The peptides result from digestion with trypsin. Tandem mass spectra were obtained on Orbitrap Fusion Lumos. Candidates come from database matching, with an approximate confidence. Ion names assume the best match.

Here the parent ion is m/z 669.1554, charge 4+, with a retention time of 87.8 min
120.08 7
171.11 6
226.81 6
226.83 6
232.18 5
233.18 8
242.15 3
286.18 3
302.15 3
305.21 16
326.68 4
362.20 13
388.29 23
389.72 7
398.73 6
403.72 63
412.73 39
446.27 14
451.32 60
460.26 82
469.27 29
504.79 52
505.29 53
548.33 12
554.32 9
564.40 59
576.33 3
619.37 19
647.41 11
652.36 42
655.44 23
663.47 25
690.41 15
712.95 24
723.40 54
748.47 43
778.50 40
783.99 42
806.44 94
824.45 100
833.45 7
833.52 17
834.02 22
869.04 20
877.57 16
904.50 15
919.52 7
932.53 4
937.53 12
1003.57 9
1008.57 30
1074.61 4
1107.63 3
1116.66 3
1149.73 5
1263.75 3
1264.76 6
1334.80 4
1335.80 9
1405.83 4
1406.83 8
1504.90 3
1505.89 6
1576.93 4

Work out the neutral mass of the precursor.
Take the m/z, subtract 1.00728, multiply what remains by 4, and you get 2672.592 Da.

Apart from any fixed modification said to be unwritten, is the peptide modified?
Affirmative: a TMTpro tag on the N-terminus, a TMTpro tag on K12 and a TMTpro tag on K17.

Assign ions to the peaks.
451.32 y1 +K(tmtpro), 564.40 y2 +L, 663.47 y3 +V, 778.50 y4 +D, 877.57 y5 +V, 655.44 y6^2+ +K(tmtpro), 712.95 y7^2+ +D, 748.47 y8^2+ +A, 783.99 y9^2+ +A, 833.52 y10^2+ +V, 869.04 y11^2+ +A, 505.29 b2 +(tmtpro)-EA, 652.36 b3 +F, 723.40 b4 +A, 824.45 b5 +T, 937.53 b6 +I, 1008.57 b7 +A, 1107.63 b8 +V, 806.44 b5-18, 919.52 b6-18, 171.11 int AV, 242.15 int AVA, 286.18 int ATI, 548.33 int DK(tmtpro), 619.37 int ADK(tmtpro), 690.41 int AADK(tmtpro), 120.08 imm(F), 305.21 tag ion, 834.02 y10^2+ M+1

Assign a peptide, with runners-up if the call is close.
(tmtpro)-EAFATIAVAADK(tmtpro)VDVLK(tmtpro), 0.99